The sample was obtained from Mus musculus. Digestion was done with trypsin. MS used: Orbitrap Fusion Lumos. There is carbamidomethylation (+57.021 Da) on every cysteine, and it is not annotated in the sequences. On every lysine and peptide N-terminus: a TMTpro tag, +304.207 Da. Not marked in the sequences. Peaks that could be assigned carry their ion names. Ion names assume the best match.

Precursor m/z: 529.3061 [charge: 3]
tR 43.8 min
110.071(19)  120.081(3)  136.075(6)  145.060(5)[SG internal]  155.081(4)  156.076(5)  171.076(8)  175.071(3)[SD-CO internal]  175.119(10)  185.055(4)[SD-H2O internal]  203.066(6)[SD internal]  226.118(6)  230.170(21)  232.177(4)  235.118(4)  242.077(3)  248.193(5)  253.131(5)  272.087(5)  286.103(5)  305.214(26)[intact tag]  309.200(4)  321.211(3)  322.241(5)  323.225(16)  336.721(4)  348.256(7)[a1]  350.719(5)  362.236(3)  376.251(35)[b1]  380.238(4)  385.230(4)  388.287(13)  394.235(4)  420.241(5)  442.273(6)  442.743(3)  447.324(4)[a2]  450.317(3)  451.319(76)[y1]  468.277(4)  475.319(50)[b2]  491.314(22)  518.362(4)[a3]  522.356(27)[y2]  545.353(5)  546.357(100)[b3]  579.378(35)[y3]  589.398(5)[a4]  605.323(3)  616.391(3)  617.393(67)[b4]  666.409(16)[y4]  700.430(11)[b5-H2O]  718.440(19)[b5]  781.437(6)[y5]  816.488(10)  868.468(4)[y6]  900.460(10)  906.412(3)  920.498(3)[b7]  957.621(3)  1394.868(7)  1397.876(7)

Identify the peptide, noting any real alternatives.
AVAATSDSGAK (secure, 99%)

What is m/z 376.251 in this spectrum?
The m/z 376.251 peak is b1, meaning the first residue (A), charge 1+.

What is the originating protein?
Cingulin-like protein 1 (Cgnl1, Q6AW69), residues 506 to 516.

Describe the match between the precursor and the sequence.
The calculated m/z equals 529.3062; accordingly, the error equals -0.2 ppm.